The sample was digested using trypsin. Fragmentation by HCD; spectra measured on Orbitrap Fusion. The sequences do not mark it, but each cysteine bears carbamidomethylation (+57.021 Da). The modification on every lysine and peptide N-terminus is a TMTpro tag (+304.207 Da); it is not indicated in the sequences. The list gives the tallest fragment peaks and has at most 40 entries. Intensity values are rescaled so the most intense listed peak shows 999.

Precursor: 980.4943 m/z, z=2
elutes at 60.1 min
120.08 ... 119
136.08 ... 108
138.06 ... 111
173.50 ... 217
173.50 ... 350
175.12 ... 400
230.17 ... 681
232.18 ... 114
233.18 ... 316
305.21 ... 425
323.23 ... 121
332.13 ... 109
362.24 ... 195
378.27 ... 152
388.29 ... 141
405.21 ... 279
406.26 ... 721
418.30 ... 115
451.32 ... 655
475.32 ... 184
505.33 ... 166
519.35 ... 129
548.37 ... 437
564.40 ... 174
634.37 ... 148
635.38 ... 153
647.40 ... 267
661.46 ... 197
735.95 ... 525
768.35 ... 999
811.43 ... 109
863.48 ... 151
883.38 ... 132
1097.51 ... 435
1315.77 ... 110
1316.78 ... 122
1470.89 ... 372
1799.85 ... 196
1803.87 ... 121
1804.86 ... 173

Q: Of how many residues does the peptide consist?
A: Its length is 14 residues.

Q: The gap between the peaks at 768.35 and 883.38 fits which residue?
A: The residue mass of aspartate (D) is 115.03, which matches the gap of 115.03.

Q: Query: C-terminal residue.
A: R, that is, arginine.

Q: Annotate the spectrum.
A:
  768.35 y6
  406.26 b1
  1097.51 y9
  305.21 whole tag
  175.12 y1
  405.21 y3
  647.40 b3
  378.27 a1
  863.48 b5
  883.38 y7
  519.35 b2
  120.08 Imm-F

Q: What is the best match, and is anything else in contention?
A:
  TLQTDTIDSFETER [0.99]

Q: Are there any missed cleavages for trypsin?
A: The peptide contains none.

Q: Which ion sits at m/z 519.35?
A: The peak at m/z 519.35 is b2: the first 2 residues (TL), charge 1+.